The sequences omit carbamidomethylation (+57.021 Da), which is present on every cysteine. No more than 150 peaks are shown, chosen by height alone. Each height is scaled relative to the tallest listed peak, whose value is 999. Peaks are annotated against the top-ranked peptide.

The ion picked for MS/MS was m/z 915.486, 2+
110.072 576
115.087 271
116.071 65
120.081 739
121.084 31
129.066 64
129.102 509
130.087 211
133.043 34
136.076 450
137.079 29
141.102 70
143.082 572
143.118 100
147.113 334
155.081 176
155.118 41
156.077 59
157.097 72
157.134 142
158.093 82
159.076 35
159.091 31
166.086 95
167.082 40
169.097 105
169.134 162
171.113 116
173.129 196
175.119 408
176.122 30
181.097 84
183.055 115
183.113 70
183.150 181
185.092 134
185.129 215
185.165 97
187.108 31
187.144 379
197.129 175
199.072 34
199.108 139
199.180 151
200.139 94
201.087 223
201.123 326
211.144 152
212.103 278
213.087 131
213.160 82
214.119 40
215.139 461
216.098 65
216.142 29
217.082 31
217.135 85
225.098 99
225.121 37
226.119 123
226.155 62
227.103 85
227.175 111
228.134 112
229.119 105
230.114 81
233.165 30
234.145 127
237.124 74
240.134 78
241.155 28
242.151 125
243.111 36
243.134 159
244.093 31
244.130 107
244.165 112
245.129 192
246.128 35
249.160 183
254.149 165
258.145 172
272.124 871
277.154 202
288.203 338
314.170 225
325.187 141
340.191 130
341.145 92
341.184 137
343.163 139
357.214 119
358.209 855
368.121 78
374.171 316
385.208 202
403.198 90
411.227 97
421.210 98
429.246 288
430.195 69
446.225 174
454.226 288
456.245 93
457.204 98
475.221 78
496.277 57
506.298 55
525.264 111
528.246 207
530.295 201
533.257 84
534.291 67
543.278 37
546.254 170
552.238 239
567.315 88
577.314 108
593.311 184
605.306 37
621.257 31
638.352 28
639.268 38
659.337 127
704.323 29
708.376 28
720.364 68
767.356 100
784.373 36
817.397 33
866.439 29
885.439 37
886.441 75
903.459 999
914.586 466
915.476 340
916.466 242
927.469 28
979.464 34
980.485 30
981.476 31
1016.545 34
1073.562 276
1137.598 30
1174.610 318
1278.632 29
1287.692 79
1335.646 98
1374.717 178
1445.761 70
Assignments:
147.113,y1 +K
358.209,y3 +PN
429.246,y4 +A
530.295,y5 +T
659.337,y6 +E
903.459,y8 +PF
1016.545,y9 +I
1073.562,y10 +G
1174.610,y11 +T
1287.692,y12 +L
1374.717,y13 +S
1445.761,y14 +A
143.082,b2 +AA
272.124,b3 +E
385.208,b4 +I
456.245,b5 +A
543.278,b6 +S
129.102,y1-H2O
130.087,y1-NH3
341.184,y3-NH3
885.439,y8-H2O
525.264,b6-H2O
638.352,b7-H2O
115.087,a2
244.130,a3
357.214,a4
314.170,AEI internal
374.171,PFE internal
475.221,PFET internal
546.254,PFETA internal
120.081,immonium F
121.084,immonium F M+1
Match: AAEIASLTGIPFETAPNK
Certainty: tentative, 50%
Other contenders: AAEIASITGIPFETAPNK (tentative, 50%)
I/L variants: identical fragment masses.
Precursor neutral mass: 1828.957 Da

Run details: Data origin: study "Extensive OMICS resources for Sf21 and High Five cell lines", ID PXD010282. The study covers Spodoptera frugiperda and Trichoplusia ni. Conditions of this sample: strain: Sf21; material: cells; extract: tryptic peptides, high pH reversed-phase prefractionated; method: MaxQuant Andromeda peak list, HCD FTMS. Digestion protease: trypsin. Fragment peaks have been charge-reduced to 1+ wherever their charge could be determined.